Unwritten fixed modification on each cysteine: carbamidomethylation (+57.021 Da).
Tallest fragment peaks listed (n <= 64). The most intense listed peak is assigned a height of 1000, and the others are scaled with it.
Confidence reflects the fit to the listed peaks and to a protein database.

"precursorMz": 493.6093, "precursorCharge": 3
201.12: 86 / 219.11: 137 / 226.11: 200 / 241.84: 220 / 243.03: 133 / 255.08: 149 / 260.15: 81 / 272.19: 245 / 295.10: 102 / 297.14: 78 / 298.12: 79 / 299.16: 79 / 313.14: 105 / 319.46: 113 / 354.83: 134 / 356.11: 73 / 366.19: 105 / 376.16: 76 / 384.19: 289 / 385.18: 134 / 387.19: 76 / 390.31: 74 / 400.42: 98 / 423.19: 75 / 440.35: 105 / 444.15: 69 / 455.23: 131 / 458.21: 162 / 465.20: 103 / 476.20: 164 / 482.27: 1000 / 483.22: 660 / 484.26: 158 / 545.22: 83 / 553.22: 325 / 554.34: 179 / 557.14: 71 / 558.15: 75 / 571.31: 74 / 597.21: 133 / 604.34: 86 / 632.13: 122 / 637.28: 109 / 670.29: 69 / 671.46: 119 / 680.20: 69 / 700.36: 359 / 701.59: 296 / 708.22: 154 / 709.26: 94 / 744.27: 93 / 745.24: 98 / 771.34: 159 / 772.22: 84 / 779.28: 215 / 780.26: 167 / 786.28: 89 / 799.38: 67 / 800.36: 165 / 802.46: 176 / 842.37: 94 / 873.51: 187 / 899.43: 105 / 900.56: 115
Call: PGSAAVPGAAFAPIPR
Confidence: very strong
Other contenders: n/a
PTMs: none
Molecular formula: C68H107N19O18
Monoisotopic mass: 1477.8041 Da
Mass error: +1.3 ppm
Intensity explained: 42%
Bond coverage: 9 of 15
From protein: Isoform 2 of Synaptopodin (SYNPO, Q8N3V7-2)
Neutral mass: 1477.806 Da
Residues whose order the peaks leave open: P1-A4, V6-P7, P13-I14, P15-R16
Labelled peaks:
201.12: 86 = unknown / 219.11: 137 = unknown / 226.11: 200 = unknown / 241.84: 220 = unknown / 243.03: 133 = unknown / 255.08: 149 = y_2-NH3 / 260.15: 81 = unknown / 272.19: 245 = y_2 / 295.10: 102 = b_4-H2O / 297.14: 78 = unknown / 298.12: 79 = unknown / 299.16: 79 = unknown / 313.14: 105 = b_4 / 319.46: 113 = unknown / 354.83: 134 = b_9^2 / 356.11: 73 = a_5 / 366.19: 105 = b_5-H2O / 376.16: 76 = unknown / 384.19: 289 = b_5 / 385.18: 134 = unknown / 387.19: 76 = unknown / 390.31: 74 = b_10^2 / 400.42: 98 = unknown / 423.19: 75 = unknown / 440.35: 105 = unknown / 444.15: 69 = unknown / 455.23: 131 = unknown / 458.21: 162 = unknown / 465.20: 103 = b_6-H2O or y_4-NH3 / 476.20: 164 = unknown / 482.27: 1000 = y_4 / 483.22: 660 = unknown / 484.26: 158 = unknown / 545.22: 83 = unknown / 553.22: 325 = y_5 / 554.34: 179 = unknown / 557.14: 71 = unknown / 558.15: 75 = unknown / 571.31: 74 = unknown / 597.21: 133 = unknown / 604.34: 86 = b_14^2 / 632.13: 122 = unknown / 637.28: 109 = b_8 / 670.29: 69 = unknown / 671.46: 119 = unknown / 680.20: 69 = unknown / 700.36: 359 = y_6 / 701.59: 296 = unknown / 708.22: 154 = b_9 / 709.26: 94 = unknown / 744.27: 93 = unknown / 745.24: 98 = unknown / 771.34: 159 = y_7 / 772.22: 84 = y_7+i / 779.28: 215 = b_10 / 780.26: 167 = unknown / 786.28: 89 = unknown / 799.38: 67 = unknown / 800.36: 165 = unknown / 802.46: 176 = unknown / 842.37: 94 = y_8 / 873.51: 187 = unknown / 899.43: 105 = y_9 / 900.56: 115 = unknown

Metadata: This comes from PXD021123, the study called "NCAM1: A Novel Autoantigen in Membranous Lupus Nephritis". Derived from Homo sapiens. The proteins had been digested by trypsin. Fragmentation: HCD; instrument: Orbitrap Fusion Lumos. Fragments were measured at unit resolution, so match them within 0.5 m/z.